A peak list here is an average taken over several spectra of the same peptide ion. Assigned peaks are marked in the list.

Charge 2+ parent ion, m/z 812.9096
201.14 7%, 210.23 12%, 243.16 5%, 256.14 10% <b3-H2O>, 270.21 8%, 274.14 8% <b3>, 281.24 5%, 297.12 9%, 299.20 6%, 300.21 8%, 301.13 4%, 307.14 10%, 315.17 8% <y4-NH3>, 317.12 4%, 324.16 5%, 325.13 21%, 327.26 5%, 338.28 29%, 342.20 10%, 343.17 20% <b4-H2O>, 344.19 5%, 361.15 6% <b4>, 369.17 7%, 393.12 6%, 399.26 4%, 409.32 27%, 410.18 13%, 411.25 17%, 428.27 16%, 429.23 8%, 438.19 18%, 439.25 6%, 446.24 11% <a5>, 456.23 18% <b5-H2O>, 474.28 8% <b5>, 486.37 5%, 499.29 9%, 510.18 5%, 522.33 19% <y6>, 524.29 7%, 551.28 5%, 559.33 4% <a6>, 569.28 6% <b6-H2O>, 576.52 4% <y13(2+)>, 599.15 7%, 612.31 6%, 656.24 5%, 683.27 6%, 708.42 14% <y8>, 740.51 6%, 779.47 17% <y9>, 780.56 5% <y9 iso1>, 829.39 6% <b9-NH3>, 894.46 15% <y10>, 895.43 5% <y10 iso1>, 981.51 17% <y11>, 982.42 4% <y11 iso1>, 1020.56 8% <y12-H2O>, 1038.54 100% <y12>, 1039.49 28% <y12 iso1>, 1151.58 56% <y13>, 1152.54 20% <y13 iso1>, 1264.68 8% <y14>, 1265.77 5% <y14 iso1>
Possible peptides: {"EGSSLLGSDAGEL(+6)AGAGK": "very strong, 99%"}
Modifications: a heavy SILAC label on L13
Formula: C60[13C]6H111N19O28
Calculated mass: 1623.8047 Da
Explained intensity: 56%
From protein: 4-hydroxy-tetrahydrodipicolinate reductase (dapB, P04036)
Protein positions: 40-57
Organism: Escherichia coli
Order not shown by the fragments: E1-S3, G11-E12, L13-K18

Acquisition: Origin (species): Escherichia coli. Ions fragmented via HCD. Fragment masses are of low resolution, good to about 0.5 m/z.